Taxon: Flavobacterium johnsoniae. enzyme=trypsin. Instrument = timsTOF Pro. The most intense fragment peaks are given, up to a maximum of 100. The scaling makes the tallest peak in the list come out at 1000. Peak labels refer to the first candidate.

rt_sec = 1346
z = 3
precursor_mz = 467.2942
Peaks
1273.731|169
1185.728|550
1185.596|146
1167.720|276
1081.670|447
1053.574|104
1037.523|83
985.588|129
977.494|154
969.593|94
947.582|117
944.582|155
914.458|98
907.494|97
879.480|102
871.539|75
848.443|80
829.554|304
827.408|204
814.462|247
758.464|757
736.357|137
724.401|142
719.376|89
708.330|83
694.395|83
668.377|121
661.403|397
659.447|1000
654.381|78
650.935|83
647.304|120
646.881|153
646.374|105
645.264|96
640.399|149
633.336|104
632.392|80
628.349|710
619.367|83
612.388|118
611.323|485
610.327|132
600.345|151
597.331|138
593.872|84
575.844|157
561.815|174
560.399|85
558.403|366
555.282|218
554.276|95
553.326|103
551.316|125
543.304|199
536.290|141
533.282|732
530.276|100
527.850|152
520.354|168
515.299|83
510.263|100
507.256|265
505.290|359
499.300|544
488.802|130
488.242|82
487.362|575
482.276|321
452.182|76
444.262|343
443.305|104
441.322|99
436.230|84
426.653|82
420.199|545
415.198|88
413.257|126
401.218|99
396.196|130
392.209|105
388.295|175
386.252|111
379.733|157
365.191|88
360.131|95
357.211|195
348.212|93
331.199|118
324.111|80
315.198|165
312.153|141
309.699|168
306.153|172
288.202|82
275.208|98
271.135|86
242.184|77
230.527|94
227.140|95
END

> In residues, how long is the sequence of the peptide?
The peptide is 13 residues long.

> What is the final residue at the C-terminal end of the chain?
Lysine, K.

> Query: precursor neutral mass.
Result 1398.861 Da; calc: (m/z − 1.00728) × 3.

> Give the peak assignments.
275.208 -> y2 | 312.153 -> b3-NH3 | 388.295 -> y3 | 487.362 -> y4 | 558.403 -> y5 | 600.345 -> a6 | 610.327 -> b6-H2O | 611.323 -> b6-NH3 | 628.349 -> b6 | 659.447 -> y6 | 724.401 -> b7-NH3 | 829.554 -> y8 | 1167.720 -> y11-H2O | 1185.728 -> y11

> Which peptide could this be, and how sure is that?
TINKNGITAVLKK
Match probability: 0.99

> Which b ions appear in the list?
b6.

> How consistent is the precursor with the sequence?
A theoretical m/z of 467.2926 puts the error at +3.5 ppm.

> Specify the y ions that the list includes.
y2, y3, y4, y5, y6, y8 and y11.